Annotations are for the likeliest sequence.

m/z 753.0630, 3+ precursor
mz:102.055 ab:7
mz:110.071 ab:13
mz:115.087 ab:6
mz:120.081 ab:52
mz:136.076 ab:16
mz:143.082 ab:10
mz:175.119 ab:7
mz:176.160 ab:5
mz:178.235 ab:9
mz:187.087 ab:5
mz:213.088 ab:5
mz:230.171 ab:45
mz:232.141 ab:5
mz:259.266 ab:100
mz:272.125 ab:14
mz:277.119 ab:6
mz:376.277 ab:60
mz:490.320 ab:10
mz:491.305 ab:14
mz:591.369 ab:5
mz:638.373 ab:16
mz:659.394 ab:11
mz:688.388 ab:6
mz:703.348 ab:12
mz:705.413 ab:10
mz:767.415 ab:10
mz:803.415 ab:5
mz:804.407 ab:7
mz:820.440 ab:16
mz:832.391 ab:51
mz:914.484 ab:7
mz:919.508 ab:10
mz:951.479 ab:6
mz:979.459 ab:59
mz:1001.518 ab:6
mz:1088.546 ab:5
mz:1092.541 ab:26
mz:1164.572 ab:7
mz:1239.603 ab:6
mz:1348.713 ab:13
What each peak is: 376.277: y1; 490.320: y2; 591.369: y3; 705.413: y4; 820.440: y5; 919.508: y6; 703.348: b4; 832.391: b5; 979.459: b6; 1092.541: b7; 1239.603: b8; 688.388: y4-NH3; 803.415: y5-NH3; 277.119: internal EF; 102.055: imm. E; 120.081: imm. F; 230.171: intact tag
Candidates:
  (tmt)-NETEEFLFVVDNTNK(tmt) | 0.99
PTMs: a TMT 6/10/11-plex tag on the N-terminus and a TMT 6/10/11-plex tag on K15
Theoretical neutral mass: 2256.1680 Da
Precursor mass error: -0.4 ppm
Share of listed intensity explained: 56%
Source protein: Uncharacterized protein YozC (yozC, O31848)
Protein's organism: Bacillus subtilis
Observed mass: 2256.167 Da
Order not shown by the fragments: N1-E4

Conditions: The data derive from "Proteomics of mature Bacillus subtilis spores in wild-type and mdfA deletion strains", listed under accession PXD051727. Source organism: Bacillus subtilis PY79. Sample conditions: strain: PY79; material: mature spores; extract: high pH reversed-phase peptide fraction; fraction: 2. Proteolysis: trypsin. Instrument used: Orbitrap Fusion.